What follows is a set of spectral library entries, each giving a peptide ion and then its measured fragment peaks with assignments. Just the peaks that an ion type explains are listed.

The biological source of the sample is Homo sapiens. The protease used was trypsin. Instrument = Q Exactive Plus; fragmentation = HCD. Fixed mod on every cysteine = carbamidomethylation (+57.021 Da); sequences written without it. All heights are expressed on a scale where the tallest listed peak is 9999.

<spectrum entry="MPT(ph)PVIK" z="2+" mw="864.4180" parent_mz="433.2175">
<mz>104.053 129.102 130.086 147.113 229.100 242.186 260.196 310.212 312.139 367.696 410.113 456.315 475.194 539.353 636.406</mz>
<intensity>9999 6733 3711 4812 525 628 4218 881 575 2751 784 5043 2049 2224 2639</intensity>
<label>"imm. M" "y1-H2O" "y1-NH3" "y1" "b2" "y2-H2O" "y2" "internal-PVI" "b3-H3PO4" "y6^2" "b3" "y4" "internal-PT(ph)PV" "y5-H3PO4" "y6-H3PO4"</label>
</spectrum>
Probability correct: 99%

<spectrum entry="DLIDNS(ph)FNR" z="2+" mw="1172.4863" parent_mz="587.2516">
<mz>112.087 120.081 158.092 175.119 201.123 229.118 289.162 436.229 505.251 619.294 734.321 832.299 847.405 945.382</mz>
<intensity>210 693 227 1700 9999 4345 673 929 1030 3503 6274 1042 2369 620</intensity>
<label>"imm. R-NH3" "imm. F" "y1-NH3" "y1" "a2" "b2" "y2" "y3" "y4-H3PO4" "y5-H3PO4" "y6-H3PO4" "y6" "y7-H3PO4" "y7"</label>
</spectrum>
Probability correct: 99%